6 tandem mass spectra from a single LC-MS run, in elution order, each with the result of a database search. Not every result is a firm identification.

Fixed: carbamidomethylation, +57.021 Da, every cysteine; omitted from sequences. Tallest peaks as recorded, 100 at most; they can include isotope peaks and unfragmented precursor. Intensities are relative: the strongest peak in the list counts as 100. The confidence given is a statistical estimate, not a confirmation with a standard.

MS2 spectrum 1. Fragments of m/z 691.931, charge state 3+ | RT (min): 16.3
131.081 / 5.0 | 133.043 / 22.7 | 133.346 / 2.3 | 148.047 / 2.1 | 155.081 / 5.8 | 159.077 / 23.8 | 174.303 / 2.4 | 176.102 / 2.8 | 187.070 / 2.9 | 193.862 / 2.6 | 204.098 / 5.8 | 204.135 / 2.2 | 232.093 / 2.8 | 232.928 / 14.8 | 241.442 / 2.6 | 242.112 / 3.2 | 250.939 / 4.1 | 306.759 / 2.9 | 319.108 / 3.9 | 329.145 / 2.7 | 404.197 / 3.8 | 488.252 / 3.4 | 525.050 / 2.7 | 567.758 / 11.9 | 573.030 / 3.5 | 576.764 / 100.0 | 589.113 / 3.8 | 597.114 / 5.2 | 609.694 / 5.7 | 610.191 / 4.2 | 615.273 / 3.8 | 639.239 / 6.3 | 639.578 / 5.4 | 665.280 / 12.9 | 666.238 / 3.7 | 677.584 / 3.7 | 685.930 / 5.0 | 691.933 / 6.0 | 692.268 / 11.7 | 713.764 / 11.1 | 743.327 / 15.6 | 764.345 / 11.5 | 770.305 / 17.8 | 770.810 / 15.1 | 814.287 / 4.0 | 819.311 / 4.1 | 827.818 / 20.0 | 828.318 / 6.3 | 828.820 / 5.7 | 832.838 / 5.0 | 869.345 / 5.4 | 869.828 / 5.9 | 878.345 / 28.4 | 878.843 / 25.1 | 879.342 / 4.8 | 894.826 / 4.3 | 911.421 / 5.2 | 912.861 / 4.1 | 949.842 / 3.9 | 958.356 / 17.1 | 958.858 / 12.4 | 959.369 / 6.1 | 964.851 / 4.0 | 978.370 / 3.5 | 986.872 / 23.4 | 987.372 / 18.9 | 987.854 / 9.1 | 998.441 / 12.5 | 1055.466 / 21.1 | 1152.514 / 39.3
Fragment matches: y2 +GK at 204.135, y5 +HNC at 615.273, y7 +GA at 743.327, y12++ at 713.764, y13++ +I at 770.305, y14++ +D at 827.818, y15++ +T at 878.345, y16++ +C at 958.356, y16+++ at 639.239, y17++ +G at 986.872, b2 +TG at 159.077, b3 +C at 319.108, y14-NH3++ at 819.311, y15-H2O++ at 869.345, y15-NH3++ at 869.828, y16-NH3++ at 949.842, a2 at 131.081, parent-H2O+++ at 685.930, parent+++ at 691.933, imm. C(cam) at 133.043, y16+++ isotope at 639.578, parent+++ isotope at 692.268, y13++ isotope at 770.810, y14++ isotope at 828.318, y14++ 2nd isotope at 828.820, y15++ isotope at 878.843, y15++ 2nd isotope at 879.342, y16++ isotope at 958.858, y17++ isotope at 987.372
Best match: TGCTDINECEIGAHNCGK, carrying a calcium ion in place of two protons (+37.947 Da) at an undetermined site [highly likely, 90%]
Precursor neutral mass: 2072.771 Da

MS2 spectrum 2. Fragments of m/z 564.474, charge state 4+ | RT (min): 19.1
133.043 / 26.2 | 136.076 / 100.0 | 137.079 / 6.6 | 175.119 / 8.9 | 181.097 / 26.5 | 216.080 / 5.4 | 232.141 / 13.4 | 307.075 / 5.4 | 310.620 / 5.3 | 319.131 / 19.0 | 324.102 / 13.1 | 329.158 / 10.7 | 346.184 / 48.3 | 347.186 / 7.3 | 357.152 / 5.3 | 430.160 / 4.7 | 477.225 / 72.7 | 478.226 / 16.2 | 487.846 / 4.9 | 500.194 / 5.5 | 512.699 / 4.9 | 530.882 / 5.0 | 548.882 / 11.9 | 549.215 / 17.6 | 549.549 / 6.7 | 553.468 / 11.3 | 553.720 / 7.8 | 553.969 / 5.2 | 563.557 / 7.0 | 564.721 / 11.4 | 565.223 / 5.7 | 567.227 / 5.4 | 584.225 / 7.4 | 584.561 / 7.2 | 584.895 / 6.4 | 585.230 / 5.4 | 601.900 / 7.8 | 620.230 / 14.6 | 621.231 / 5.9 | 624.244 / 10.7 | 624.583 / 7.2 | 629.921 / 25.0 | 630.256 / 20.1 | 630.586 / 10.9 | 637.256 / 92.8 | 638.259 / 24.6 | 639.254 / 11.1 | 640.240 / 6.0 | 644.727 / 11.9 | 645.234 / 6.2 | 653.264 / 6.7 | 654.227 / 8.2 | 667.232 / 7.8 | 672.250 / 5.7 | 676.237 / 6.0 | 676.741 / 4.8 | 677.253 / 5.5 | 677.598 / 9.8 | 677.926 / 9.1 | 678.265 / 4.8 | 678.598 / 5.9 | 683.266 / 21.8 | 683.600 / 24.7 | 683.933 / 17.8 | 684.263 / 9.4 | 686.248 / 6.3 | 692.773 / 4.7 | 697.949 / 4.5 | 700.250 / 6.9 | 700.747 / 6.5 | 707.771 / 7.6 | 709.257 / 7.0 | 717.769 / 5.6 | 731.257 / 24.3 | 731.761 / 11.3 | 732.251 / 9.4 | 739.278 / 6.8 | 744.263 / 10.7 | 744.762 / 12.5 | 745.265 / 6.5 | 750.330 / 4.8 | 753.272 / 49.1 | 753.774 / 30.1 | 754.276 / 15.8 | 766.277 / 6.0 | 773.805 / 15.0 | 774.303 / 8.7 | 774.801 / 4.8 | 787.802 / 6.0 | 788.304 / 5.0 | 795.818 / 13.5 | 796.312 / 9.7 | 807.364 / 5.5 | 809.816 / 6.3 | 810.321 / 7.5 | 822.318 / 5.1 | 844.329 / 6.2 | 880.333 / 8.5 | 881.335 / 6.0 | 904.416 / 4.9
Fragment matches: y1 +R at 175.119, y2 +G at 232.141, y3 +N at 346.184, y4 +M at 477.225, y5 +C at 637.256, y5++ at 319.131, y7 +GI at 807.364, y8 +P at 904.416, y17+++ at 697.949, b2 +YC at 324.102, b4 +KD at 567.227, b10++ at 676.237, b12++ +PG at 753.272, b13++ +I at 809.816, y3-NH3 at 329.158, y5-NH3 at 620.230, y5-NH3++ at 310.620, y11-NH3++ at 639.254, b4-H2O at 549.215, b10-H2O++ at 667.232, b12-H2O++ at 744.263, b12-NH3++ at 744.762, imm. C(cam) at 133.043, imm. Y at 136.076, imm. Y isotope at 137.079, y3 isotope at 347.186, y4 isotope at 478.226, y5-NH3 isotope at 621.231, y5 isotope at 638.259, b10++ isotope at 676.741, b12-NH3++ isotope at 745.265, b12++ isotope at 753.774, b12++ 2nd isotope at 754.276, b13++ isotope at 810.321
Best match: YCKDINECETPGICMNGR and a calcium ion in place of two protons (+37.947 Da), position not fixed by the fragments [highly likely, 90%]
Precursor neutral mass: 2253.867 Da

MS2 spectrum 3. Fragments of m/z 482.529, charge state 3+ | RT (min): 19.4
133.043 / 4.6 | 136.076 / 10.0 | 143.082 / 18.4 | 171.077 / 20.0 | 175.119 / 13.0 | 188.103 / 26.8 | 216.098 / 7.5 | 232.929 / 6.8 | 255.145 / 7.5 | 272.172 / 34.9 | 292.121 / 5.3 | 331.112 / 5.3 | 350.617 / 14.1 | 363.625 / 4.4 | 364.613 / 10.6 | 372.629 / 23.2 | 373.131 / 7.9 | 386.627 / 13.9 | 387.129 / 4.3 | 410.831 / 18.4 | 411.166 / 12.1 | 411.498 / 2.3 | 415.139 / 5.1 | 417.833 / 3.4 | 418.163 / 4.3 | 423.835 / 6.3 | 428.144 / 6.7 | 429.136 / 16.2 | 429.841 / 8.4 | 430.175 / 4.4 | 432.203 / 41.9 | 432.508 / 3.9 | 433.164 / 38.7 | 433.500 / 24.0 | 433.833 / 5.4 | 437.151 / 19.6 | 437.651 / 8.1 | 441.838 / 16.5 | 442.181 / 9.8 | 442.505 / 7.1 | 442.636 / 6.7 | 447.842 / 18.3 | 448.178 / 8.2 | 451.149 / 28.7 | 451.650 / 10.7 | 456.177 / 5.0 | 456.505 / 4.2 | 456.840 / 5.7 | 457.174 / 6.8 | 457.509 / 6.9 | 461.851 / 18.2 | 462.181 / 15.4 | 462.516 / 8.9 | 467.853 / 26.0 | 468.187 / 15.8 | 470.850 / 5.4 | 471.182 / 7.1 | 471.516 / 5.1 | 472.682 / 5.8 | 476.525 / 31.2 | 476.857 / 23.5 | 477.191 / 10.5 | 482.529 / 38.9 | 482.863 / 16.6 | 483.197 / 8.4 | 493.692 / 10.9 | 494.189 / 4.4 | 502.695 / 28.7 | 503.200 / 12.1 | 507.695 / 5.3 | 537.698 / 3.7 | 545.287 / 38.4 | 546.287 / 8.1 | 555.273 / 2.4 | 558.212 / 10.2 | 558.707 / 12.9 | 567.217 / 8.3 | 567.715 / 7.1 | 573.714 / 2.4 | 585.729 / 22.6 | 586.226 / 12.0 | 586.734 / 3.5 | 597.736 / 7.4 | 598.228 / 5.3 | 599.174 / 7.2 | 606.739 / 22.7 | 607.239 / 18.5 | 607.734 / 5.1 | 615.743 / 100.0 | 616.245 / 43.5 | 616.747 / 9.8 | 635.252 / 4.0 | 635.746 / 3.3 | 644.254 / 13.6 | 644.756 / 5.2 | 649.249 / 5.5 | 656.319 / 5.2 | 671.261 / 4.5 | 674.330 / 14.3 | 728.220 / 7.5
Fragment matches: y1 +R at 175.119, y2 +P at 272.172, y3 +C at 432.203, y4 +L at 545.287, y5 +E at 674.330, y7++ +YE[Cation:Ca] at 502.695, y8++ +E at 567.217, y9++ +P at 615.743, y9+++ at 410.831, b2 +NT at 216.098, y2-NH3 at 255.145, y5-H2O at 656.319, y7-H2O++ at 493.692, y8-H2O++ at 558.212, y8-NH3++ at 558.707, y9-H2O++ at 606.739, a2 at 188.103, parent-H2O+++ at 476.525, parent+++ at 482.529, imm. C(cam) at 133.043, imm. Y at 136.076, y9+++ isotope at 411.166, y9+++ 2nd isotope at 411.498, parent-H2O+++ isotope at 476.857, parent-H2O+++ 2nd isotope at 477.191, parent+++ isotope at 482.863, parent+++ 2nd isotope at 483.197, y7++ isotope at 503.200, y4 isotope at 546.287, y8++ isotope at 567.715, y9-H2O++ isotope at 607.239, y9++ isotope at 616.245, y9++ 2nd isotope at 616.747
Best match: NTPEYEELCPR, carrying a calcium ion in place of two protons (+37.947 Da) at an undetermined site [highly likely, 90%]
Precursor neutral mass: 1444.565 Da

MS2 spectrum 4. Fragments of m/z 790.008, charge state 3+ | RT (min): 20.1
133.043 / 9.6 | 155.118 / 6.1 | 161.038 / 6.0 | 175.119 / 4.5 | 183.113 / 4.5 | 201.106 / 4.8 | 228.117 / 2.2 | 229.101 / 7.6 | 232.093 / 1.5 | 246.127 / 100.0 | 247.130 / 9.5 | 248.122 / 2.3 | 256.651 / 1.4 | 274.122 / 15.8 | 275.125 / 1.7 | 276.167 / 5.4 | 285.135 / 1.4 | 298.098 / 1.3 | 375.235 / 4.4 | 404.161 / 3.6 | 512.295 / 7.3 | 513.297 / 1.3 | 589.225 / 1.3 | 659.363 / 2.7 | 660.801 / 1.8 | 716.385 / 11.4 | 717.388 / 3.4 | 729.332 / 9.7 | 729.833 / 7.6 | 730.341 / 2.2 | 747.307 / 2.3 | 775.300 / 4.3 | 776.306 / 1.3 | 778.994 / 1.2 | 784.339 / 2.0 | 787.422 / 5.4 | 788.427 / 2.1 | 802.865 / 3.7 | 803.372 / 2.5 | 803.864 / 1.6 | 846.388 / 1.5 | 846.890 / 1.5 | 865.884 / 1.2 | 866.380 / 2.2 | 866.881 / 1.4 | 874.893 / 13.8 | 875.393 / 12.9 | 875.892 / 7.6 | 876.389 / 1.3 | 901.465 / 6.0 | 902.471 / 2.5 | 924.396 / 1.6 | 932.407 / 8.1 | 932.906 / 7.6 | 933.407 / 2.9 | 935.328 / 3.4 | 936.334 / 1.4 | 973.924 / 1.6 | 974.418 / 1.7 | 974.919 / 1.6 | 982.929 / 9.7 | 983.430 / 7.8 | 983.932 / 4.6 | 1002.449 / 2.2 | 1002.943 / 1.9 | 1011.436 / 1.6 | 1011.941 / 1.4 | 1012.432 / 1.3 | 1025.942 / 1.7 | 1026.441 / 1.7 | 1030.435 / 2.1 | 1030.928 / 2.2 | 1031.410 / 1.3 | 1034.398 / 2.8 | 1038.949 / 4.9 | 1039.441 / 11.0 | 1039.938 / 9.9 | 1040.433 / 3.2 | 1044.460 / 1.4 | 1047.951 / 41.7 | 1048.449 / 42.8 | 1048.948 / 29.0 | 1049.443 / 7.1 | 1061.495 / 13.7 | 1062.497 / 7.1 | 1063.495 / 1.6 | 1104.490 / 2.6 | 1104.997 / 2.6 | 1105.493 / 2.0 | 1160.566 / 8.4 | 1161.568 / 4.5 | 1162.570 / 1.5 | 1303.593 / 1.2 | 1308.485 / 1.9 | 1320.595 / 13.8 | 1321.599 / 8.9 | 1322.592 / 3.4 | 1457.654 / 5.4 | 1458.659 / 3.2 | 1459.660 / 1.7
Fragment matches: none made
Best match: no reliable match
Precursor neutral mass: 2367.002 Da

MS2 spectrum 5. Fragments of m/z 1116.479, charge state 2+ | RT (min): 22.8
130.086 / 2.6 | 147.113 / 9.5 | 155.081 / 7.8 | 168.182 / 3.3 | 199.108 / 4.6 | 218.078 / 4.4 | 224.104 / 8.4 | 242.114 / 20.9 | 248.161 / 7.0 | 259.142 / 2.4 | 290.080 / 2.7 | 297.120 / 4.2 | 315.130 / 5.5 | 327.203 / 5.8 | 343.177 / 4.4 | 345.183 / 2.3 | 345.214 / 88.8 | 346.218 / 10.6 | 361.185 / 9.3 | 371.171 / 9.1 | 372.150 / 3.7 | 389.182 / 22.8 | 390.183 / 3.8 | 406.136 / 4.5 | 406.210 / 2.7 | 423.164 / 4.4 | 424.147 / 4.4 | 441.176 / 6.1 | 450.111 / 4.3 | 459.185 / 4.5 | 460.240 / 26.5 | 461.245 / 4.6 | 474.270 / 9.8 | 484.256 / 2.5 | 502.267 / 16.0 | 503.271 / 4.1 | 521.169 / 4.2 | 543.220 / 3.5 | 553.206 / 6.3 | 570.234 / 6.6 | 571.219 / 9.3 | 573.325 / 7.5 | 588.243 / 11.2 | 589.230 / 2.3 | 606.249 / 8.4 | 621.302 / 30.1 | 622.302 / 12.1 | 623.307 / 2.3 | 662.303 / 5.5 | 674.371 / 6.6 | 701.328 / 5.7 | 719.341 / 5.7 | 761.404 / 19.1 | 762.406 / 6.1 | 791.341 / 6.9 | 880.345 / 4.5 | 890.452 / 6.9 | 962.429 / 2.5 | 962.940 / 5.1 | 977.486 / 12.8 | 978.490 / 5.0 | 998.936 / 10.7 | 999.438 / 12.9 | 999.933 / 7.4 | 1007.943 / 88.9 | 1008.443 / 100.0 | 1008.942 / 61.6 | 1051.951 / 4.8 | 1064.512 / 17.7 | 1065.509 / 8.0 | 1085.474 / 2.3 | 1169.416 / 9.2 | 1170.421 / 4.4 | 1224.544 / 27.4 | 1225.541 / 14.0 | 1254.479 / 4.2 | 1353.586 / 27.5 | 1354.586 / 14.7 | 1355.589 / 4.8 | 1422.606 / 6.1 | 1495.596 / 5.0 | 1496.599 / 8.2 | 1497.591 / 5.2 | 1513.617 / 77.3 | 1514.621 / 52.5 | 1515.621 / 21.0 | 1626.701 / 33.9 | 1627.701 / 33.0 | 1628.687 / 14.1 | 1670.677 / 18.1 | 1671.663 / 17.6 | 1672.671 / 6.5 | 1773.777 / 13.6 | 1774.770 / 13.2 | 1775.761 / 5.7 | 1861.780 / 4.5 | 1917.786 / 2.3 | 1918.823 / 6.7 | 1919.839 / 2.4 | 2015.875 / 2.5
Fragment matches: none made
Best match: no confident match
Precursor neutral mass: 2230.943 Da

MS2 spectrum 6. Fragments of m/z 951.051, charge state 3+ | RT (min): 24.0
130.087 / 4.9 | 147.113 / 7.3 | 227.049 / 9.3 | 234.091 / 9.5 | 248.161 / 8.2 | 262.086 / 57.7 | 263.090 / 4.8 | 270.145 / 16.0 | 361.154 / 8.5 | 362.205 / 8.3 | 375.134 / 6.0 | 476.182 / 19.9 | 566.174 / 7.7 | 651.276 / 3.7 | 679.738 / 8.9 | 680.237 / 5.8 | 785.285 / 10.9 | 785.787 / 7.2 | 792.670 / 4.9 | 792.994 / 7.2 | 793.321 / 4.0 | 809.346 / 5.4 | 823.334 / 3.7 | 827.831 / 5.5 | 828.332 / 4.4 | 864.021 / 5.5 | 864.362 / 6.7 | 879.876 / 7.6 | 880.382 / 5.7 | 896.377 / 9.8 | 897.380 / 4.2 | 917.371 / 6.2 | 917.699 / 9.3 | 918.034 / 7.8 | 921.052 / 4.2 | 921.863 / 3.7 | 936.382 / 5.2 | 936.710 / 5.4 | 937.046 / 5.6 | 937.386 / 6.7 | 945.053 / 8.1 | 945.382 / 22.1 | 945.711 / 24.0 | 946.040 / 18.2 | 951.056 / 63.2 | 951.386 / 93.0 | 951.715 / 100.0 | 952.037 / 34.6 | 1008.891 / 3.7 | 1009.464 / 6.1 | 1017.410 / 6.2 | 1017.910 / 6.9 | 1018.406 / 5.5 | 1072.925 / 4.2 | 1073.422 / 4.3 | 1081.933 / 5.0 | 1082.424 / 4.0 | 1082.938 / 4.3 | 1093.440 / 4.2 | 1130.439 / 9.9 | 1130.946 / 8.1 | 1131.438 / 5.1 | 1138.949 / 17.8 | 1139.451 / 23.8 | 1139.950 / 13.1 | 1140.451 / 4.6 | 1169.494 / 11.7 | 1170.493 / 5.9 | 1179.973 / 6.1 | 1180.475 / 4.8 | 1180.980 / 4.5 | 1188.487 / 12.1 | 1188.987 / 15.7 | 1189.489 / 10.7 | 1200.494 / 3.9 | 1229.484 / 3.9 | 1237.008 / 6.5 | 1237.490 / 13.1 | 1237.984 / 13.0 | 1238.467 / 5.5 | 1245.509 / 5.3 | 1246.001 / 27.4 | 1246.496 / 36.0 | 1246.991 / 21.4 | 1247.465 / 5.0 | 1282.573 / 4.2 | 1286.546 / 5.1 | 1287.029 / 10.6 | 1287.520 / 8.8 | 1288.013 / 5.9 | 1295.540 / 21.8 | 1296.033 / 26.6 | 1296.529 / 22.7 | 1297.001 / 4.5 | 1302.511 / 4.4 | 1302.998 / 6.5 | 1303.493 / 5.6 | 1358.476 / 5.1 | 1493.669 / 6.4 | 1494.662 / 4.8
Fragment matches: y1 +K at 147.113, y2 +T at 248.161, y3 +N at 362.205, y5 +CE at 651.276, y7 +GT at 809.346, y8 +S at 896.377, y9 +L at 1009.464, y10 +C at 1169.494, y11 +I at 1282.573, y13 +PN at 1493.669, y17++ at 1017.410, y18++ +E at 1081.933, y19++ +N at 1138.949, y20++ +V at 1188.487, y21++ +D at 1246.001, y22++ +V at 1295.540, y22+++ at 864.021, y23+++ +C at 917.371, b2 +TC at 262.086, b3 +V at 361.154, b4 +D at 476.182, b11 at 1358.476, y1-NH3 at 130.087, y17-NH3++ at 1008.891, y18-H2O++ at 1072.925, y19-NH3++ at 1130.439, y20-NH3++ at 1179.973, y21-H2O++ at 1237.008, y21-NH3++ at 1237.490, y22-H2O++ at 1286.546, y22-NH3++ at 1287.029, a2 at 234.091, parent-H2O+++ at 945.053, parent-NH3+++ at 945.382, parent+++ at 951.056, internal CVD at 375.134, b2 isotope at 263.090, y22+++ isotope at 864.362, y8 isotope at 897.380, y23+++ isotope at 917.699, y23+++ 2nd isotope at 918.034, parent-NH3+++ isotope at 945.711, parent-NH3+++ 2nd isotope at 946.040, parent+++ isotope at 951.386, parent+++ 2nd isotope at 951.715, y17++ isotope at 1017.910, y17++ 2nd isotope at 1018.406, y18-H2O++ isotope at 1073.422, y19-NH3++ isotope at 1130.946, y19-NH3++ 2nd isotope at 1131.438, y19++ isotope at 1139.451, y19++ 2nd isotope at 1139.950, y19++ 3rd isotope at 1140.451, y10 isotope at 1170.493, y20-NH3++ isotope at 1180.475, y20-NH3++ 2nd isotope at 1180.980, y20++ isotope at 1188.987, y20++ 2nd isotope at 1189.489, y21-NH3++ isotope at 1237.984, y21++ isotope at 1246.496, y21++ 2nd isotope at 1246.991, y22-NH3++ isotope at 1287.520, y22-NH3++ 2nd isotope at 1288.013, y22++ isotope at 1296.033, y22++ 2nd isotope at 1296.529, y13 isotope at 1494.662
Best match: TCVDVNECDLNPNICLSGTCENTK with a calcium ion in place of two protons (+37.947 Da); the site is not settled [highly likely, 90%]
Precursor neutral mass: 2850.131 Da

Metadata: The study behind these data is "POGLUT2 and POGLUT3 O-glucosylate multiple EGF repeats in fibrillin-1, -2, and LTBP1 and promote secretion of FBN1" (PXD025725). Species: Homo sapiens. Conditions of this sample: strain: HEK293T; material: recombinant protein purified from conditioned medium; genotype: POGLUT2 and POGLUT3 double knockout; protein: FBN1 N-terminal fragment. Digest: trypsin. Precursors were fragmented using HCD; instrument: Q Exactive.